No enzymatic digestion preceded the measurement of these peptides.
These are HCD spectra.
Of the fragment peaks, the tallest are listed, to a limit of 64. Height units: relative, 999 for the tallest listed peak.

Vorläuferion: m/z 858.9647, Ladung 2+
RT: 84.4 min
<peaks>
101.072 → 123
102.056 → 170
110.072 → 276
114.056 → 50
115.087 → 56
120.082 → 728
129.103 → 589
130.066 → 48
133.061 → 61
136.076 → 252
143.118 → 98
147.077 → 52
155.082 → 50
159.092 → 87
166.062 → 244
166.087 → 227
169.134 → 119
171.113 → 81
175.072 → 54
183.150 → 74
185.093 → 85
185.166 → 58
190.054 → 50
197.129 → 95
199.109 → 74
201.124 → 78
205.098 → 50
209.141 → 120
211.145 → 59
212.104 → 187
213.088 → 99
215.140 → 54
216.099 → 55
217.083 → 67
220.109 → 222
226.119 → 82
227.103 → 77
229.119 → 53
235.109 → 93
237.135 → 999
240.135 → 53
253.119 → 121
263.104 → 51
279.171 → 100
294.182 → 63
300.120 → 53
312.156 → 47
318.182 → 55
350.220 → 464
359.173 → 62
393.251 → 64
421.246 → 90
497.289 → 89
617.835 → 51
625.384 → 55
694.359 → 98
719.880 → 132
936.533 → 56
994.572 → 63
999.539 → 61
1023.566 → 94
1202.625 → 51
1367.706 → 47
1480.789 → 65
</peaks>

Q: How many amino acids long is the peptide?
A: Residues: 15.

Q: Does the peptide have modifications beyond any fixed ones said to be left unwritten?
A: No, none to report.

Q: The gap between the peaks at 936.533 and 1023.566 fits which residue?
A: Difference 87.033, in line with serine (S) (residue mass 87.032).

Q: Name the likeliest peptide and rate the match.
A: VHIFKPDVSPNFGLF (high)

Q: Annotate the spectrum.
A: {"110.072": "H immonium", "120.082": "F immonium", "143.118": "int GL-CO", "166.087": "y1", "171.113": "int GL", "185.093": "int SP", "205.098": "int FG", "209.141": "a2", "212.104": "int PN", "213.088": "int PD", "237.135": "b2", "279.171": "y2", "312.156": "int PDV", "318.182": "y3-H2O", "350.220": "b3", "359.173": "int PNF", "497.289": "b4", "617.835": "b11++", "625.384": "b5", "694.359": "y6", "719.880": "b13++", "936.533": "b8", "1023.566": "b9", "1202.625": "y11-H2O", "1367.706": "y12", "1480.789": "y13"}

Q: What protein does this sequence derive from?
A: Lysosome membrane protein 2 (Scarb2, O35114), residues 188 to 202.